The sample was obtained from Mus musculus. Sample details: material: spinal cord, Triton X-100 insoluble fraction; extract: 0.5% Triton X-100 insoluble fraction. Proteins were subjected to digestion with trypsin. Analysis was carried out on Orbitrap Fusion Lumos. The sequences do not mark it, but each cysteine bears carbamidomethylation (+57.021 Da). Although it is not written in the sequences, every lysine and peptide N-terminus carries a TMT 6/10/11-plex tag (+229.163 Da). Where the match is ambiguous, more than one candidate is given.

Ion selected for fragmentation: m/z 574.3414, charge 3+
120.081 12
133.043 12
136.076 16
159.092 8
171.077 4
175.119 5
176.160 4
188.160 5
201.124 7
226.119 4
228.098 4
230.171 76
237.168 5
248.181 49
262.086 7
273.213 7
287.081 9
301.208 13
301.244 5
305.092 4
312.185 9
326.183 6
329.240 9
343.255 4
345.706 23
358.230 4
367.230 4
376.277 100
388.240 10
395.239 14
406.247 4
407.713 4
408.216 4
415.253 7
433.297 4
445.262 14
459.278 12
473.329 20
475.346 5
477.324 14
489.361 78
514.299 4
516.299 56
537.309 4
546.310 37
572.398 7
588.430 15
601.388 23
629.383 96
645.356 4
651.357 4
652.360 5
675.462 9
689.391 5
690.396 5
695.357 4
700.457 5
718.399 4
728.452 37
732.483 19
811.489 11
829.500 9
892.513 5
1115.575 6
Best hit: ASAGLVTCGSVLK
Confidence in the match: 99%
PTMs: only the fixed ones
Molecular formula: C69[13C]8H135N17[15N]2O22S
Calculated monoisotopic mass: 1719.9959 Da
Error: +3.8 ppm
Matched intensity: 66%
Cleavages seen: 12 of 12
Source protein: Stromal cell-derived factor 2-like protein 1 (Sdf2l1, Q9ESP1)
Ions assigned:
* 133.04 = immonium C(cam)
* 201.12 = int VT
* 230.17 = intact tag
* 262.09 = int TC
* 273.21 = a1
* 287.08 = int CGS-H2O
* 301.21 = b1
* 305.09 = int CGS
* 358.23 = y5-NH3^2+
* 376.28 = y1
* 388.24 = b2
* 445.26 = y11^3+
* 459.28 = b3
* 489.36 = y2
* 516.30 = b4
* 588.43 = y3
* 601.39 = a5
* 629.38 = b5
* 675.46 = y4
* 700.46 = a6
* 728.45 = b6
* 732.48 = y5
* 811.49 = b7-H2O
* 829.50 = b7
* 892.51 = y6
* 1115.58 = b10-H2O